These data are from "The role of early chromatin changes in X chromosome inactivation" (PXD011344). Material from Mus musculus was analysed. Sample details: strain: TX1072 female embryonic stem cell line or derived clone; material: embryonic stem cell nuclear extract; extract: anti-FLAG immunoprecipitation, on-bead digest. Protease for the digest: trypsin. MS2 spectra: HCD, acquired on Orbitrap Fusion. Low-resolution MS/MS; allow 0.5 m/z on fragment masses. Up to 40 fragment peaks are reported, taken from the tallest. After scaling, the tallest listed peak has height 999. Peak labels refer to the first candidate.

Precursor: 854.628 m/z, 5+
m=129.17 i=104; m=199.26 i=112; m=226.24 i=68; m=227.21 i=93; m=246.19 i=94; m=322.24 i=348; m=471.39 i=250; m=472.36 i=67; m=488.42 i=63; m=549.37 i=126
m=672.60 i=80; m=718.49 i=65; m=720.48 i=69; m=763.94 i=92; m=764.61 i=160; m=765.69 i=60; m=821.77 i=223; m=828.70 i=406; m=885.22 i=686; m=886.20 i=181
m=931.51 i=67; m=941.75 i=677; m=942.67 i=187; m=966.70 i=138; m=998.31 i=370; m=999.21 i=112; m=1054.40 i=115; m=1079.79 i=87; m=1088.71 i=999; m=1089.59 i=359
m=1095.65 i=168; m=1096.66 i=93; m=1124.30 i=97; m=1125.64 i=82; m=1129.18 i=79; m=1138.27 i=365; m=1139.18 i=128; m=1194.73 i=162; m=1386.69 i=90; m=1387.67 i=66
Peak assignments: 246.19 y2 +VK | 488.42 y4 +LE | 1095.65 y10 | 763.94 y14++ | 885.22 y16++ +LE | 941.75 y17++ +I | 764.61 b7 | 966.70 b17++ | 1088.71 b19++ +ED | 1138.27 b20++ +V | 1194.73 b21++ +I | 1129.18 b20-H2O++ | 129.17 a1 or y1-H2O | 471.39 b4 or y4-NH3 | 828.70 y15++ or b22-H2O+++ | 998.31 y18++ or y9 | 765.69 b7 isotope | 1096.66 y10 isotope
Match: RLSNPPVENSSYKNDDDEDVIILEENSTPKPAVDLEVK
Match confidence: high, 90%
Close rivals: n/a
Modified residues: none; Formula: C183H294N48O69; Matched intensity: 64%; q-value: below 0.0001; Taxon: Mus musculus; Stretches of unproven order: R1-V7, E8-D17, E18-D19, L23-E24, E25-T28, P29-D34, L35-E36, V37-K38